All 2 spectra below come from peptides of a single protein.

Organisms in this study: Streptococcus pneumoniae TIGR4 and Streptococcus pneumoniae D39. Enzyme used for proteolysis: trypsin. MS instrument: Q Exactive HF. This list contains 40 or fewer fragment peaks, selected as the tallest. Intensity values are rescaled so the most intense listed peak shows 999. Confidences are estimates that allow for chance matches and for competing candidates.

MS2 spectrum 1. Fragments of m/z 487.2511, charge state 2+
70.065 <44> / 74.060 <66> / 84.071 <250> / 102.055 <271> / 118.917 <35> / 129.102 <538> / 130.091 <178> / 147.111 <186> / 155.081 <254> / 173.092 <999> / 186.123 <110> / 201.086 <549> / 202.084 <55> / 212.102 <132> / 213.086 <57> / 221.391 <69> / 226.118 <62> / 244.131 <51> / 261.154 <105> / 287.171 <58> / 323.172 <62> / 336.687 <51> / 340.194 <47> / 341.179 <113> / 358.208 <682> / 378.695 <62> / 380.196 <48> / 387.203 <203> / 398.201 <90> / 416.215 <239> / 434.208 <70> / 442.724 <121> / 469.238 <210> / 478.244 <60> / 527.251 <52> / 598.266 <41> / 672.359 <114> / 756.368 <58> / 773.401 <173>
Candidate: AETGKEPNK - 99%
Fragment ions:
70.065  P immonium
74.060  T immonium
102.055  E immonium
129.102  y1-H2O
147.111  y1
173.092  a2
186.123  int. GK
201.086  b2
212.102  int. PN
244.131  b5++
261.154  y2
287.171  int. TGK
336.687  y6++
340.194  y3-H2O
341.179  y3-NH3
358.208  y3
378.695  y7-NH3++
387.203  y7++
442.724  y8-H2O++
469.238  b5-H2O
478.244  precursor-H2O++
672.359  y6
773.401  y7

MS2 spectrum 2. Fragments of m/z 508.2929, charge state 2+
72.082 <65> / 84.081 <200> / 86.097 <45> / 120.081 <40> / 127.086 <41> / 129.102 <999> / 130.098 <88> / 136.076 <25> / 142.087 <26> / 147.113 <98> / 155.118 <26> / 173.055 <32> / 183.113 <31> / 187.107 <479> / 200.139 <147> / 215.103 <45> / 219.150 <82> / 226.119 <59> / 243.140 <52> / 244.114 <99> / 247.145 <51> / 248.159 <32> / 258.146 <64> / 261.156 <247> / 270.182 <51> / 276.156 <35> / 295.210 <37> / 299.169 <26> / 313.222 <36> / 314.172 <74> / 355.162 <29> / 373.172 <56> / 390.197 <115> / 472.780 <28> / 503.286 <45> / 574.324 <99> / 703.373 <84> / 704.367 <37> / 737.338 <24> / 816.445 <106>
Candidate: AKLEALNEK - 99%
Fragment ions:
84.081  K-NH3 immonium
86.097  L/I immonium
129.102  y1-H2O
147.113  y1
183.113  b2-NH3
200.139  b2
243.140  y4-H2O++
258.146  y2-H2O
276.156  y2
295.210  b3-H2O
299.169  int. ALN
313.222  b3
314.172  int. LEA
373.172  y3-NH3
390.197  y3
472.780  y8++
503.286  y4
574.324  y5
703.373  y6
816.445  y7

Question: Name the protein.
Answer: Chaperone protein DnaK (dnaK, Q04LY0, Streptococcus pneumoniae).

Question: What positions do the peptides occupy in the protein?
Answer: AETGKEPNK (325-333), AKLEALNEK (556-564).

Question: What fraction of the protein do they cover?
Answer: The coverage comes to 18 of 607 residues, or 3%.